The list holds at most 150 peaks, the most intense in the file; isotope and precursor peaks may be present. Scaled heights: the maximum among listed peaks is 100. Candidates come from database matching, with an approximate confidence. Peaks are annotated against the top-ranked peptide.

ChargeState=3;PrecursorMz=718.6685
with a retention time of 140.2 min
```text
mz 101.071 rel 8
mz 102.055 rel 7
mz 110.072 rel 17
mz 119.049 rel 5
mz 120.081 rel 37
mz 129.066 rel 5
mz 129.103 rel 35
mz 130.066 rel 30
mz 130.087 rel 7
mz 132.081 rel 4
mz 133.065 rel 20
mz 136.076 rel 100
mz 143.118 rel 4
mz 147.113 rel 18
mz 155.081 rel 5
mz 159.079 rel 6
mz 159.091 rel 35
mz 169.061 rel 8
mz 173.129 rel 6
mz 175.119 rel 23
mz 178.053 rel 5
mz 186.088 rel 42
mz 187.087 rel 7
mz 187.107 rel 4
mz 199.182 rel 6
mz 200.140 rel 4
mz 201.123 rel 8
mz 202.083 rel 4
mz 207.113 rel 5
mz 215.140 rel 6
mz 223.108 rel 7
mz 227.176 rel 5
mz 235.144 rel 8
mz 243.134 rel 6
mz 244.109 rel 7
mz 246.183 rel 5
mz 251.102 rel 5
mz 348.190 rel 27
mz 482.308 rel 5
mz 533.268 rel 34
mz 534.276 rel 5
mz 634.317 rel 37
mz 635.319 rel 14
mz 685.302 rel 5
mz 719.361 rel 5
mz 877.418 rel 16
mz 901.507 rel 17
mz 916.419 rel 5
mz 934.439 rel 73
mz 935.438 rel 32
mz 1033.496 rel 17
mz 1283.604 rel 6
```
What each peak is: 101.071 imm(Q), 102.055 imm(E), 129.066 internal AG, 129.103 y1-H2O, 130.087 y1-NH3, 136.076 imm(Y), 147.113 y1, 159.091 imm(W), 169.061 b2-NH3, 186.088 b2, 202.083 internal GGS, 215.140 internal IE-CO, 223.108 internal SY-CO, 243.134 internal IE, 244.109 internal GW, 251.102 internal SY, 348.190 y4, 533.268 y6, 534.276 y6 isotope, 634.317 y7, 635.319 y7 isotope, 877.418 y9, 934.439 y10, 935.438 y10 isotope, 1283.604 y13
Call: GQIEEAGWSYVGGWTGQGGSK (high, 99%)
Chemical formula: C95H136N26O32; Error: +1.1 ppm; Explained intensity: 67%; Bonds covered: 8 of 20; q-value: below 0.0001; Observed mass: 2152.984 Da; Order not fixed by the main ion series: G1-Q2, I3-W8, S9-V11, G13-W14, G16-Q17, G18-S20

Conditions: The study covers Homo sapiens and Mus musculus. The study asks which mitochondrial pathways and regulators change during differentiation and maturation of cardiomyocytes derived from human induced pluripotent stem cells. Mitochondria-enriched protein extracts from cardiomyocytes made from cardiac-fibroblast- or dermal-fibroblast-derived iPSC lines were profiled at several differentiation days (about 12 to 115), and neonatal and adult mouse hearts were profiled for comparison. The sample: material: iPSC-derived cardiomyocytes; time: day 39 of differentiation; extract: mitochondria-enriched protein extract. Protease: trypsin. The measurements were made on Q Exactive.